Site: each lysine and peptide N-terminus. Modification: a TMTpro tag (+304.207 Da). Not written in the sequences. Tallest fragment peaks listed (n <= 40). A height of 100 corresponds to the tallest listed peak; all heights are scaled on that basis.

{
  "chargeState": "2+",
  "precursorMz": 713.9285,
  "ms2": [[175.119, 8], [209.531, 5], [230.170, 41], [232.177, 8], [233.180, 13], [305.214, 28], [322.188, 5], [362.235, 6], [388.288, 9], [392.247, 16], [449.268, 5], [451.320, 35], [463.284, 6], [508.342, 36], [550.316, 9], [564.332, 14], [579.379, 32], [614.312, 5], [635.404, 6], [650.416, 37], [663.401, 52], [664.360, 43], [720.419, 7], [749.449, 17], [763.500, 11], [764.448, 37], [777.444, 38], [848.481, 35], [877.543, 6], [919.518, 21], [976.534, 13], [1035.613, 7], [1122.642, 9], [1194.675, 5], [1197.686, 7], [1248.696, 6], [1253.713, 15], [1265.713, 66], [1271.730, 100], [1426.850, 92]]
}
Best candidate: SGTNIAAGK
Estimated confidence: confident, 99%
Other contenders: nothing close
PTMs: only the fixed ones | Elemental formula: C49[13C]14H109N13[15N]4O19 | Precursor mass error: -0.9 ppm | Explained intensity: 53% | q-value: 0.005 | Observed mass: 1425.842 Da | Termini: one end was not made by the enzyme
Peak annotations:
1426.850	p
664.360	b4
777.444	b5
650.416	y4
508.342	y2
451.320	y1
848.481	b6
579.379	y3
305.214	whole tag
919.518	b7
749.449	a5
392.247	b1
976.534	b8
763.500	y5
550.316	b3
1035.613	y8
877.543	y6
449.268	b2

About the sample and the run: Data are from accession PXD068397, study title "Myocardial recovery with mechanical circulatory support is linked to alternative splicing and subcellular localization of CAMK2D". The origin of the sample is Homo sapiens. enzyme=trypsin. MS used: Q Exactive HF-X. Fragment peaks have been charge-reduced to 1+ wherever their charge could be determined.